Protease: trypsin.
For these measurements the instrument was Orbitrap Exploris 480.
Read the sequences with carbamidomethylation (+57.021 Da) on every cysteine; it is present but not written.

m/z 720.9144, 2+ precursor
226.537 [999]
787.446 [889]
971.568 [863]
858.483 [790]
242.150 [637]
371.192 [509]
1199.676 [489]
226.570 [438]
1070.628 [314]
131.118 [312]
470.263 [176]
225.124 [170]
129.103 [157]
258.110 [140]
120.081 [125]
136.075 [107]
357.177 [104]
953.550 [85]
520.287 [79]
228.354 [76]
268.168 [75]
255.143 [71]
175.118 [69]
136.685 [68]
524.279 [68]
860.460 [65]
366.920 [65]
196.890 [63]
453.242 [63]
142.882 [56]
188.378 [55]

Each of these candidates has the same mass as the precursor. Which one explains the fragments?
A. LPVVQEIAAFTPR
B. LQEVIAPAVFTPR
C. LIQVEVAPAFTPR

(B)
Totals of matched b and y ions: 2 for A, 10 for B and 3 for C.

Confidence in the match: secure, 99%
Peak identities:
immonium F: 120.081
y1: 175.118
b2-NH3: 225.124
b2: 242.150
y2-NH3: 255.143
int QE: 258.110
int QEV: 357.177
b3: 371.192
b4: 470.263
y4: 520.287
y7: 787.446
y8: 858.483
y9-H2O: 953.550
y9: 971.568
y10: 1070.628
y11: 1199.676